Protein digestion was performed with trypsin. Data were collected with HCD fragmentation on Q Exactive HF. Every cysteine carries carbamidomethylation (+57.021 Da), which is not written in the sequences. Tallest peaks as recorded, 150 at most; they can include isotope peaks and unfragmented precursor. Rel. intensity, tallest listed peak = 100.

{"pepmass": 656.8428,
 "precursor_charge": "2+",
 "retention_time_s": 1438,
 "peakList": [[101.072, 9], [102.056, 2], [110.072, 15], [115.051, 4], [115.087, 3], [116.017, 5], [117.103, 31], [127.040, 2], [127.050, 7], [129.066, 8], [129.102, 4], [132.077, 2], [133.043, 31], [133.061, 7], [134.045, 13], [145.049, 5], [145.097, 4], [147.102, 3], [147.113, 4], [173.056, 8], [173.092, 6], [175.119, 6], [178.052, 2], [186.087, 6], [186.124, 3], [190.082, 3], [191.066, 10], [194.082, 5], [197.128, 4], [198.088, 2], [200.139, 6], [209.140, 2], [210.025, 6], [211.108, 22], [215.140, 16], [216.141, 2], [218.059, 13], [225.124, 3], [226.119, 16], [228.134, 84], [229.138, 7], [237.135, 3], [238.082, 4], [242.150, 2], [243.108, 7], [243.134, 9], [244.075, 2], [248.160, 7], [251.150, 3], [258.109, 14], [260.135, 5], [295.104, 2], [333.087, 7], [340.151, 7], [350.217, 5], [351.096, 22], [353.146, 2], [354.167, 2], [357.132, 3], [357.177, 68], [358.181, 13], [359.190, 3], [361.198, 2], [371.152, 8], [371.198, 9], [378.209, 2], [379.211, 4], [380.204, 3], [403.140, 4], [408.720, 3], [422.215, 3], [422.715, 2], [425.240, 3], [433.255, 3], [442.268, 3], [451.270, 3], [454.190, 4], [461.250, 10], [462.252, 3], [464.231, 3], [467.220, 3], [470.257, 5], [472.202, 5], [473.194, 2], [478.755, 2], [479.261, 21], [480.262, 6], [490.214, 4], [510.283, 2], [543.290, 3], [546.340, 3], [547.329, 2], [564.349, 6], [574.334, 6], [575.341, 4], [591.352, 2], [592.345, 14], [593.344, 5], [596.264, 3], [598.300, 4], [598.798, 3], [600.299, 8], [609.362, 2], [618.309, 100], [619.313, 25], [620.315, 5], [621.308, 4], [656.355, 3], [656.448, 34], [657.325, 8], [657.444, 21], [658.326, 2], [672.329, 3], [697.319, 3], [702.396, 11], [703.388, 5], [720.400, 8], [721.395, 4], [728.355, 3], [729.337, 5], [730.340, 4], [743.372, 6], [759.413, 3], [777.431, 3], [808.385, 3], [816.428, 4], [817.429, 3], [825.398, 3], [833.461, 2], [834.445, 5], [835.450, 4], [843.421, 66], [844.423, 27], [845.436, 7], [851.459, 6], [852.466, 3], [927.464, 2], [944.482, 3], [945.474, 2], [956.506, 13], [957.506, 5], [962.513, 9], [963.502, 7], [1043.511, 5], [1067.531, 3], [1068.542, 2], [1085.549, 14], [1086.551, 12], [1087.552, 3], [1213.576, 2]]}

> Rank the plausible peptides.
VQELPQPGSETK
P(correct): 99%

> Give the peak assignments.
618.309 -> y(6)+; 228.134 -> b(2)+; 357.177 -> b(3)+; 843.421 -> y(8)+; 844.423 -> y(8)+ M+1; 619.313 -> y(6)+ M+1; 211.108 -> b(2)-NH3+; 215.140 -> int(EL-CO); 226.119 -> int(PQ); 258.109 -> int(QE); 1085.549 -> y(10)+; 358.181 -> b(3)+ M+1; 956.506 -> y(9)+; 1086.551 -> y(10)+ M+1; 243.134 -> int(EL); 101.072 -> imm(Q); 600.299 -> y(6)-H2O+; 229.138 -> b(2)+ M+1; 340.151 -> b(3)-NH3+; 248.160 -> y(2)+; 200.139 -> a(2)+; 470.257 -> b(4)+; 729.337 -> y(7)-NH3+; 472.202 -> int(PGSET); 957.506 -> y(9)+ M+1; 620.315 -> y(6)+ M+2; 147.113 -> y(1)+; 598.300 -> y(11)-H2O++; 129.102 -> y(1)-H2O+; 730.340 -> y(7)-NH3+ M+1; 728.355 -> y(7)-H2O+; 1087.552 -> y(10)+ M+2; 225.124 -> int(EL-H2O); 1067.531 -> y(10)-H2O+; 596.264 -> int(PQPGSE); 422.215 -> y(8)++; 598.798 -> y(11)-H2O++ M+1; 442.268 -> a(4)+; 464.231 -> y(4)+; 359.190 -> y(3)-H2O+; 1068.542 -> y(10)-H2O+ M+1; 102.056 -> imm(E); 216.141 -> int(EL-CO) M+1; 478.755 -> y(9)++; 422.715 -> y(8)++ M+1

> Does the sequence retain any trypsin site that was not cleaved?
Count: 0.